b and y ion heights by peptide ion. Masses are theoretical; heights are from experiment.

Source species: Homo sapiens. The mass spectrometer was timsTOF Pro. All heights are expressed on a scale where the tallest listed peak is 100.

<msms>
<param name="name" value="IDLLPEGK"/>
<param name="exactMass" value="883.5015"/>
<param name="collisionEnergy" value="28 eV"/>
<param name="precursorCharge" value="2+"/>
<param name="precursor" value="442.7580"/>
<mass>771.425 656.398 543.314 430.230 342.202 333.177 204.134</mass>
<intensity>41 29 36 100 33 31 21</intensity>
<assignment>"y7" "y6" "y5" "y4" "b3" "y3" "y2"</assignment>
</msms>

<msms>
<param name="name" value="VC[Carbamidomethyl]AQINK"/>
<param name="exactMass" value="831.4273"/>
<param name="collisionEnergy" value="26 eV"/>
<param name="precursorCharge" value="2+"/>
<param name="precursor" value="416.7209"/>
<mass>733.366 573.336 502.298 374.240 331.143 261.156</mass>
<intensity>70 38 82 100 76 42</intensity>
<assignment>"y6" "y5" "y4" "y3" "b3" "y2"</assignment>
</msms>

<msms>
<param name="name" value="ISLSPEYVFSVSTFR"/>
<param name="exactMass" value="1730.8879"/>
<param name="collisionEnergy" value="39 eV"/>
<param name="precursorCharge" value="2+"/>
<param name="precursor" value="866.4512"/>
<mass>1618.811 1418.695 1331.663 1234.610 1105.568 942.504 889.467 843.436 696.367 627.335 609.336 510.267 423.235 401.239 314.207 201.123</mass>
<intensity>43 42 66 29 70 71 37 64 72 62 61 56 100 59 94 96</intensity>
<assignment>"y14" "y12" "y11" "y10" "y9" "y8" "b8" "y7" "y6" "b6" "y5" "y4" "y3" "b4" "b3" "b2"</assignment>
</msms>

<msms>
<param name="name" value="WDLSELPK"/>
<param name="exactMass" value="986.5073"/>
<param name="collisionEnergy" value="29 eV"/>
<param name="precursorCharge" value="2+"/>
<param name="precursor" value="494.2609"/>
<mass>801.435 686.408 631.272 573.324 486.292 415.198 357.250 302.114 244.166</mass>
<intensity>100 80 18 52 75 40 62 71 93</intensity>
<assignment>"y7" "y6" "b5" "y5" "y4" "b3" "y3" "b2" "y2"</assignment>
</msms>

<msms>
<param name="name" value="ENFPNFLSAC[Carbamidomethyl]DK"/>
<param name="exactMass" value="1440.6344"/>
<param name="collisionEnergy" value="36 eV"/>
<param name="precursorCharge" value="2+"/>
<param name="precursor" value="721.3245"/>
<mass>1198.556 1051.488 954.435 862.409 840.392 749.325 693.324 580.240 493.208 488.214 422.170 244.093</mass>
<intensity>63 81 100 57 30 49 59 77 28 53 94 64</intensity>
<assignment>"y10" "y9" "y8" "b7" "y7" "b6" "y6" "y5" "y4" "b4" "y3" "b2"</assignment>
</msms>

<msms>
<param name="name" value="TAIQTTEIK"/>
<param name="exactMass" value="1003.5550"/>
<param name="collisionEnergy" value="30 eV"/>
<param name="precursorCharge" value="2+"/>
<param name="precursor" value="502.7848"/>
<mass>903.515 832.477 719.393 591.335 490.287 389.239 260.197</mass>
<intensity>15 47 100 50 25 18 40</intensity>
<assignment>"y8" "y7" "y6" "y5" "y4" "y3" "y2"</assignment>
</msms>

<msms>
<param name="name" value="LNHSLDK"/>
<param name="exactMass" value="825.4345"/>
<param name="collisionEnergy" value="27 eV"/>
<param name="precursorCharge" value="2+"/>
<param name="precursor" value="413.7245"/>
<mass>713.358 680.336 599.315 462.256 375.224 365.193 262.140</mass>
<intensity>37 36 67 100 58 63 67</intensity>
<assignment>"y6" "b6" "y5" "y4" "y3" "b3" "y2"</assignment>
</msms>

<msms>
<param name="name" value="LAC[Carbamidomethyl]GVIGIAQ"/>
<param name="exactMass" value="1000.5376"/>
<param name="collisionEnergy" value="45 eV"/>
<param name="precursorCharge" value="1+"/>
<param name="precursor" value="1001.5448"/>
<mass>855.476 817.424 784.439 671.354 657.393 614.333 600.372 501.303 501.249 402.181 388.219 345.159</mass>
<intensity>30 21 42 42 31 100 51 43 42 86 32 31</intensity>
<assignment>"b9" "y8" "b8" "b7" "y7" "b6" "y6" "y5" "b5" "b4" "y4" "b3"</assignment>
</msms>

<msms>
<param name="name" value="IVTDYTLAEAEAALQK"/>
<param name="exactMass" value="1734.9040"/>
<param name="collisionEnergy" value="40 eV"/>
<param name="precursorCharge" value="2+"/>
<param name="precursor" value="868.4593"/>
<mass>1307.684 1144.621 1043.573 930.489 877.467 859.452 806.429 730.409 693.345 659.372 592.298 530.330 459.293 429.234 388.255</mass>
<intensity>39 21 44 50 14 29 27 49 38 27 100 32 34 26 68</intensity>
<assignment>"y12" "y11" "y10" "y9" "b8" "y8" "b7" "y7" "b6" "y6" "b5" "y5" "y4" "b4" "y3"</assignment>
</msms>

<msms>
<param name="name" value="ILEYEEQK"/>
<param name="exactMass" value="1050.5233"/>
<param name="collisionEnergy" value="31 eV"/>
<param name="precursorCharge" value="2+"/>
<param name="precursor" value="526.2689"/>
<mass>938.447 825.362 696.320 648.324 533.257 404.214 356.218</mass>
<intensity>92 82 99 63 100 92 41</intensity>
<assignment>"y7" "y6" "y5" "b5" "y4" "y3" "b3"</assignment>
</msms>